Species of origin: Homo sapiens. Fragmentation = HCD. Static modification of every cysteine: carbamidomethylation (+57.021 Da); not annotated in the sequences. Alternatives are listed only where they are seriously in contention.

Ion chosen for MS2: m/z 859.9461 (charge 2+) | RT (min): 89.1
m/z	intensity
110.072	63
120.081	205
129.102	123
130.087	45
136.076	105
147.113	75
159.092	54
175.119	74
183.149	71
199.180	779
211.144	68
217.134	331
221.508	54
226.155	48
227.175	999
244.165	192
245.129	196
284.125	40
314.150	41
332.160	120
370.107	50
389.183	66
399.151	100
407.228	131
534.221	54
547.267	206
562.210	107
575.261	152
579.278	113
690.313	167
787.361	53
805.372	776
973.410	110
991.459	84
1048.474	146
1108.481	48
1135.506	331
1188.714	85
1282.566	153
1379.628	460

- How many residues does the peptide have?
  The peptide has 15 residues.

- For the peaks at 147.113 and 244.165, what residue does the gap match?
  Subtraction gives 97.052, which matches the residue mass of proline (P) (97.053).

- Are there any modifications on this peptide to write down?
  Negative.

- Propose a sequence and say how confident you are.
    IIIPFSGWPEGDYPK [near certain]

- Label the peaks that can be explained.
  imm F: 120.081
y1-H2O: 129.102
y1-NH3: 130.087
imm Y: 136.076
y1: 147.113
imm W: 159.092
int IP-CO: 183.149
a2: 199.180
int IP: 211.144
int PF-CO: 217.134
y2-H2O: 226.155
b2: 227.175
y2: 244.165
int PF: 245.129
int PEG: 284.125
int PFS-H2O: 314.150
int PFS: 332.160
int PFSG: 389.183
int PEGD: 399.151
y3: 407.228
int PEGDY: 562.210
int PFSGW: 575.261
y5: 579.278
y12 2+: 690.313
y7-H2O: 787.361
y7: 805.372
y8: 991.459
y9: 1048.474
y10: 1135.506
y11: 1282.566
y12: 1379.628